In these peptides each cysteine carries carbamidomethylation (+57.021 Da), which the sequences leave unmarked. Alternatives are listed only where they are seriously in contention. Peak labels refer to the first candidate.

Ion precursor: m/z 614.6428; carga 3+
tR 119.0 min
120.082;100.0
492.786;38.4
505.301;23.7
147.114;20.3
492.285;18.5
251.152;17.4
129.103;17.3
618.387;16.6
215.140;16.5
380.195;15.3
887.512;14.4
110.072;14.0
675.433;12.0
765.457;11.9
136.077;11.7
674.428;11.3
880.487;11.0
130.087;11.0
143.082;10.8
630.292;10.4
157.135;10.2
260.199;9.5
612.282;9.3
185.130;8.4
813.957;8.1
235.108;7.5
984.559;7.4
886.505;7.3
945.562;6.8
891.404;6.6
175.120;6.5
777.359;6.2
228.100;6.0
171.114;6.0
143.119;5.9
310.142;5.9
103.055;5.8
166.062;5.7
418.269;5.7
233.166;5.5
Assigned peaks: 110.072 is H immonium, 120.082 is F immonium, 129.103 is y1-H2O, 130.087 is y1-NH3, 136.077 is Y immonium, 147.114 is y1, 157.135 is int AL-CO, 185.130 is int AL, 235.108 is int SF, 251.152 is b2, 260.199 is y2, 380.195 is b3, 418.269 is y4, 505.301 is y5, 612.282 is b5-H2O, 618.387 is y6, 630.292 is b5, 765.457 is y7, 777.359 is b6, 880.487 is y8, 891.404 is b7
Shortlist:
1. IHEYSFNADFLSSALK (almost certain, 99%)
PTMs: none
Elemental formula: C85H124N20O26
Calculated monoisotopic mass: 1840.8996 Da
Error: +3.8 ppm
Bond coverage: 12 of 15
Protein's organism: Candida albicans

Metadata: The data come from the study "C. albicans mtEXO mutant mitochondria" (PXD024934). The specimen is from Candida albicans. Conditions of this sample: material: isolated mitochondria; extract: FASP trypsin digest. Digestion enzyme: trypsin. Acquisition details: instrument LTQ Orbitrap Elite, fragmentation HCD.